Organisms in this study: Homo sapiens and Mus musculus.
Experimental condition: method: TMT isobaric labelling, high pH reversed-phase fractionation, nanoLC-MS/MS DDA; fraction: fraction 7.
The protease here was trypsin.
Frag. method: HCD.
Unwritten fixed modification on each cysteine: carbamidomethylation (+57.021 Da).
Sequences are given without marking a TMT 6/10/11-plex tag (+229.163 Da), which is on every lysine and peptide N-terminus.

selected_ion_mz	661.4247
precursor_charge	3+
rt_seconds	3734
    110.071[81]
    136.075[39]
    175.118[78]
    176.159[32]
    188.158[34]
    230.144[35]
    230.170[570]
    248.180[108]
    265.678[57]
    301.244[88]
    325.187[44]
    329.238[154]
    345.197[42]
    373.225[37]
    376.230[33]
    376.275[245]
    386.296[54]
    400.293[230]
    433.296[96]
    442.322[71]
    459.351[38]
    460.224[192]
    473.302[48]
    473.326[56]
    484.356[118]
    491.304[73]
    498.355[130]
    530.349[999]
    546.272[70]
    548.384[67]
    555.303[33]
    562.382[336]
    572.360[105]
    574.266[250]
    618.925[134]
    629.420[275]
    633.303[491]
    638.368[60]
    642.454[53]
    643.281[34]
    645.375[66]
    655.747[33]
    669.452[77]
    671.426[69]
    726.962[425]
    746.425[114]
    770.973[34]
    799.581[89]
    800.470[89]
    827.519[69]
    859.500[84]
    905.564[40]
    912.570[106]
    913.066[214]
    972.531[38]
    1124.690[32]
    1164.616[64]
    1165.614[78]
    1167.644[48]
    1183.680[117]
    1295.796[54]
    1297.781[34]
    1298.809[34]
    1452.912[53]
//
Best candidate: VLKPVQLTDPGK
Certainty: 99%
Theoretical neutral mass: 1981.2544 Da
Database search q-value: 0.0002
Measured neutral mass: 1981.252 Da
Residues the ladder does not order: P4-V5
Ions assigned: 230.170 -> cleaved tag; 265.678 -> y3^2; 301.244 -> a1; 325.187 -> int PVQ; 329.238 -> b1; 376.275 -> y1; 400.293 -> b3^2; 433.296 -> y2; 442.322 -> b2; 498.355 -> b5^2; 530.349 -> y3; 562.382 -> b6^2; 618.925 -> b7^2; 645.375 -> y4; 655.747 -> precursor-NH3^3; 669.452 -> b8^2; 726.962 -> b9^2; 746.425 -> y5; 770.973 -> y10^2; 799.581 -> b3; 827.519 -> y11^2; 859.500 -> y6; 1183.680 -> y9; 1452.912 -> b9